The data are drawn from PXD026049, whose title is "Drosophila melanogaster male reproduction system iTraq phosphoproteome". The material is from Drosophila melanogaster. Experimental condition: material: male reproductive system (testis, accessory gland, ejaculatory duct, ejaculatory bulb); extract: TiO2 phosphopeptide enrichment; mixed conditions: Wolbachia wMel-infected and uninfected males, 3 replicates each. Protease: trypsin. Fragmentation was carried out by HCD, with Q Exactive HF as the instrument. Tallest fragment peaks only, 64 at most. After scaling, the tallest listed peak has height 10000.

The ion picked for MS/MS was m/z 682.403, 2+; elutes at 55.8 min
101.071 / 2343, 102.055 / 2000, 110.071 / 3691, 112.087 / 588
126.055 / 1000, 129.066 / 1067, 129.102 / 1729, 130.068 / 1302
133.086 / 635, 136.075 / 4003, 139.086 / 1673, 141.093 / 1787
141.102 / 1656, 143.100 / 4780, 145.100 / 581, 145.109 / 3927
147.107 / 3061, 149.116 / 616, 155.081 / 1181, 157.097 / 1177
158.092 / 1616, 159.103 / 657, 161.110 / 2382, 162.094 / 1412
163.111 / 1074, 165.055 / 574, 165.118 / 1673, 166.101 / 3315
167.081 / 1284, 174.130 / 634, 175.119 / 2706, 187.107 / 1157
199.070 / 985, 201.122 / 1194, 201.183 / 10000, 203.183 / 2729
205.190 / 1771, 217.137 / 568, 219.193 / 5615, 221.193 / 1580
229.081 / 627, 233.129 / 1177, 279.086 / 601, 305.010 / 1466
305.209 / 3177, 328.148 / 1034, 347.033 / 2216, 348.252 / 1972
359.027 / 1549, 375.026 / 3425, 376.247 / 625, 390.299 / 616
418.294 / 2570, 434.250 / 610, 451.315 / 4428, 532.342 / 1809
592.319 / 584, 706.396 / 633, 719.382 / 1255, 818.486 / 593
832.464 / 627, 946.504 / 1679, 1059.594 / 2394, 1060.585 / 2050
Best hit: (itraq8)-LNLGPYLGGR
Confidence in the match: 0.90
Mods: an iTRAQ 8-plex tag on the N-terminus | Calculated monoisotopic mass: 1362.7926 Da | Share of listed intensity explained: 17% | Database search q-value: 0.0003 | Source protein: Ductus ejaculatorius peptide 99B (Dup99B, P81160) | Organism: Drosophila melanogaster | Observed mass: 1362.791 Da | Order not fixed by the main ion series: G4-G9
Identified fragments: 112.09 [immonium R-NH3] | 136.08 [immonium Y] | 158.09 [y1-NH3] | 175.12 [y1] | 305.21 [tag ion] | 390.30 [a1] | 418.29 [b1] | 532.34 [b2] | 719.38 [y7] | 832.46 [y8] | 946.50 [y9]